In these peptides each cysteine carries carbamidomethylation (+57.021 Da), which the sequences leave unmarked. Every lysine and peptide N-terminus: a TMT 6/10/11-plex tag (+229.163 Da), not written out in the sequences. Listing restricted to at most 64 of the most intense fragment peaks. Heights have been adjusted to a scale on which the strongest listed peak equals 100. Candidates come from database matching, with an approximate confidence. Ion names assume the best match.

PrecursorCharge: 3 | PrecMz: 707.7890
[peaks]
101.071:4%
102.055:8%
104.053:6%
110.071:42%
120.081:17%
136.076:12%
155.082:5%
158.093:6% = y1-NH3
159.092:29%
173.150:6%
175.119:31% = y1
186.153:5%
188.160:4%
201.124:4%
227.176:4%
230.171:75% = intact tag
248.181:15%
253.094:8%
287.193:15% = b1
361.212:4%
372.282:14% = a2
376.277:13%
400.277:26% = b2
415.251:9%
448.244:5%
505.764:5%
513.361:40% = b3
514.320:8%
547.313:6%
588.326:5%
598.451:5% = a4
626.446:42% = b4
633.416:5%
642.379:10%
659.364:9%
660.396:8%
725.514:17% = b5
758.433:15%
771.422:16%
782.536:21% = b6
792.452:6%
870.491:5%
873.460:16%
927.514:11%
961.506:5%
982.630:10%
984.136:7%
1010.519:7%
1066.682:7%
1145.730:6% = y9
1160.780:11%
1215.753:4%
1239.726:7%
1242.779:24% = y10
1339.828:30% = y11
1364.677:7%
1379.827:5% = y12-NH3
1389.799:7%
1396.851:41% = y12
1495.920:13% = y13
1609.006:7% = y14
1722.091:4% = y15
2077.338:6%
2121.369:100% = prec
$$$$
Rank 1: GILLVGPPGTGKTLLAR [0.99]
Mods: only the fixed ones; Molecular formula: C92[13C]8H175N23[15N]2O24; Error: +0.0 ppm; Intensity explained: 56%; Bonds covered: 9 of 16; Protein: ATP-dependent zinc metalloprotease YME1L1 (YME1L1, Q96TA2); Position in protein: 374-390; Taxon: Homo sapiens

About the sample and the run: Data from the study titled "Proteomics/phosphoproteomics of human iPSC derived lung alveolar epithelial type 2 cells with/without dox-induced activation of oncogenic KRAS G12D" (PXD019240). The sample is from Homo sapiens. Protein cleavage by trypsin. Instrument = Q Exactive HF-X. Fragment peaks have been charge-reduced to 1+ wherever their charge could be determined.